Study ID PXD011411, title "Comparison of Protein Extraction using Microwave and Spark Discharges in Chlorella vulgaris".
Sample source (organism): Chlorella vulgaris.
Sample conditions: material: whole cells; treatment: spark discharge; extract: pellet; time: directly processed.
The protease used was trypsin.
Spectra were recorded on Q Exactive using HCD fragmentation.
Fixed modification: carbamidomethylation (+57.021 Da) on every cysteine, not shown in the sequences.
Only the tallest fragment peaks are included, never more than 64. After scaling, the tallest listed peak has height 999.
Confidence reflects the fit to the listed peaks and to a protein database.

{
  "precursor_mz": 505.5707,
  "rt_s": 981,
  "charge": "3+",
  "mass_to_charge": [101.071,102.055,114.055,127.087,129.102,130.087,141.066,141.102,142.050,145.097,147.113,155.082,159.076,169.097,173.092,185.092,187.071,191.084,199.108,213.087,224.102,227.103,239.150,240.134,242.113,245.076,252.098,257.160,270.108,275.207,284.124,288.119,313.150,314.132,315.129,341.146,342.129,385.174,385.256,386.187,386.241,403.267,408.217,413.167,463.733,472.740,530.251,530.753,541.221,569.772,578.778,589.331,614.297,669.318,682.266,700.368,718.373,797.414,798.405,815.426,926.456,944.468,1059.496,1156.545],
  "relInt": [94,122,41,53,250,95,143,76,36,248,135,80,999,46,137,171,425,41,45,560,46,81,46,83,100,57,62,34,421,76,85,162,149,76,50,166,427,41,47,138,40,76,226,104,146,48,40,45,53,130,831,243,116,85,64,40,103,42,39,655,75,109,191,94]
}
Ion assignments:
m/z 101.071: Imm-Q
m/z 102.055: Imm-E
m/z 129.102: y1-H2O
m/z 130.087: y1-NH3
m/z 141.102: int(AP-CO)
m/z 145.097: int(AT-CO)
m/z 147.113: y1
m/z 155.082: int(AT-H2O)
m/z 159.076: a2
m/z 169.097: int(AP)
m/z 173.092: int(AT)
m/z 185.092: int(PD-CO)
m/z 187.071: b2
m/z 199.108: int(EP-CO)
m/z 213.087: int(PD)
m/z 227.103: int(EP)
m/z 245.076: int(DE)
m/z 257.160: int(QK)
m/z 270.108: b3-H2O
m/z 275.207: y2
m/z 284.124: int(APD)
m/z 288.119: b3
m/z 315.129: int(GEQ)
m/z 341.146: b4-H2O
m/z 342.129: int(PDE)
m/z 385.174: int(TAPD)
m/z 385.256: y3-H2O
m/z 386.241: y3-NH3
m/z 403.267: y3
m/z 408.217: y7++
m/z 413.167: int(APDE)
m/z 463.733: y8-H2O++
m/z 472.740: y8++
m/z 530.251: y9++
m/z 530.753: y9++ M+1
m/z 569.772: y10-H2O++
m/z 578.778: y10++
m/z 589.331: y5
m/z 614.297: y11++
m/z 669.318: int(PEGEQK)
m/z 682.266: b7-H2O
m/z 700.368: y6-H2O
m/z 718.373: y6
m/z 797.414: y7-H2O
m/z 798.405: y7-NH3
m/z 815.426: y7
m/z 926.456: y8-H2O
m/z 944.468: y8
m/z 1059.496: y9
m/z 1156.545: y10
Match: DATAPDEPEGEQKK
Confidence: 0.99
Modified residues: none
Elemental formula: C62H99N17O27
Precursor error: +0.4 ppm
Species: Chlorella vulgaris
Precursor neutral mass: 1513.690 Da